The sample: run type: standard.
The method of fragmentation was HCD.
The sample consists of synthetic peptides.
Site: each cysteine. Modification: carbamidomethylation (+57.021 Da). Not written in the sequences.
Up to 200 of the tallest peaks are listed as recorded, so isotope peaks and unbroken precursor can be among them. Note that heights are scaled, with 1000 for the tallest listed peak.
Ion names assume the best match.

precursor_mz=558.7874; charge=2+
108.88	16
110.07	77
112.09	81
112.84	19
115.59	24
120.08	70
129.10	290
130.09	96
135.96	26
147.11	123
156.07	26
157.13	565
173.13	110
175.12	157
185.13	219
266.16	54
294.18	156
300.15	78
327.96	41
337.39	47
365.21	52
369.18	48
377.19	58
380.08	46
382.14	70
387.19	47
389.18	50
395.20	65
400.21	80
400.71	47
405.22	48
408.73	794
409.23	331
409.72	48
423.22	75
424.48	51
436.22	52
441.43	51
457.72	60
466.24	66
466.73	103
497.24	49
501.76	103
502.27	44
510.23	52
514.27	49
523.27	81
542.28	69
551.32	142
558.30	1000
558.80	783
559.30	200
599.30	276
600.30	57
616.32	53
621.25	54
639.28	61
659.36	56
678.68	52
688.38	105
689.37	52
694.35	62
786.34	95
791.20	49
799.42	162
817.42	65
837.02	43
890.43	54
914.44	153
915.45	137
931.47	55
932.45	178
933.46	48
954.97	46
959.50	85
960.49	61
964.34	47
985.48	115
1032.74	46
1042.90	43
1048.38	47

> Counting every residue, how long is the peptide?
The peptide is 9 residues long.

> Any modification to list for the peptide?
None to report.

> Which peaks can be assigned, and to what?
a2 (157.13); y1-H2O (129.10); b2 (185.13); y7 (932.45); y6-H2O (799.42); y2 (294.18); y7-H2O (914.44); y4 (551.32); y7-H2O isotope (915.45); y1 (147.11); y5 (688.38); y7++ (466.73); y1-NH3 (130.09); y8++ (523.27); y6-H2O++ (400.21); b3 (300.15); imm. H (110.07); y3 (423.22); internal-DEH (382.14); imm. F (120.08); y6 (817.42); b6 (694.35); y7-H2O++ (457.72); internal-HK (266.16); internal-DEHK (510.23); y8-H2O++ (514.27); y3-H2O (405.22); y7 isotope (933.46); y6-H2O++ isotope (400.71)

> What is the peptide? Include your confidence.
ALDEHKEFK
How sure: high

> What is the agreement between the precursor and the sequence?
The error is -0.8 ppm relative to the theoretical m/z of 558.7878.

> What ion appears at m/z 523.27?
m/z 523.27 corresponds to y8++, i.e. the last 8 residues (LDEHKEFK), charge 2+.

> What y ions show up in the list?
y1, y2, y3, y4, y5, y6, y7 and y8.